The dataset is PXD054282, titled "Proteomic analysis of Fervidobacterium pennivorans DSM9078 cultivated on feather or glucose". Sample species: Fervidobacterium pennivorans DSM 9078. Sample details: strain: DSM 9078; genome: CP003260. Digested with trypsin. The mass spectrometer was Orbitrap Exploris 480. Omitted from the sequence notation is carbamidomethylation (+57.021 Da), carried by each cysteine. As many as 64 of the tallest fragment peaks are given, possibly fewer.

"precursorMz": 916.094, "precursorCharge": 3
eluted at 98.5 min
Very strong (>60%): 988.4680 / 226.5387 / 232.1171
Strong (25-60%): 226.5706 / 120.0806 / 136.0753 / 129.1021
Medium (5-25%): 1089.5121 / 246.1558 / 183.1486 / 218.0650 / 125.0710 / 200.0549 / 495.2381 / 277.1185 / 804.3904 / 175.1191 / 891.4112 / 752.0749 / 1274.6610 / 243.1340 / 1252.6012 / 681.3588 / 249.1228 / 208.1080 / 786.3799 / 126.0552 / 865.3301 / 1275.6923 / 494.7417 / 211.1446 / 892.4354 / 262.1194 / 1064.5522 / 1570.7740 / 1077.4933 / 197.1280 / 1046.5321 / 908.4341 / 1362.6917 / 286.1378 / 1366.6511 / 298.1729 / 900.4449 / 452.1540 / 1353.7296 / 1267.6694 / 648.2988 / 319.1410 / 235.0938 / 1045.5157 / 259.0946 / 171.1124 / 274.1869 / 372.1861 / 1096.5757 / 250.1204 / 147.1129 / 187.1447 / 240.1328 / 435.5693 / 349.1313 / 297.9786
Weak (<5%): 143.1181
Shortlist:
1) EFIEEGCIVVGFNYTPSSENIDAR (confidence 0.90)
Elemental formula: C120H180N30O42S
Bonds covered: 11 of 23
Protein match: Ketoreductase domain-containing protein (Ferpe_0886, H9UBV5)
Species: Fervidobacterium pennivorans
Measured neutral mass: 2745.260 Da
Peak identities:
120.0806: immonium F
136.0753: immonium Y
175.1191: y1
246.1558: y2
249.1228: a2
277.1185: b2
286.1378: internal TPS
319.1410: internal GFN
372.1861: b3-H2O
494.7417: y9++
648.2988: b5
786.3799: y7-H2O
804.3904: y7
865.3301: b7
891.4112: y8
988.4680: y9
1077.4933: b9
1089.5121: y10
1252.6012: y11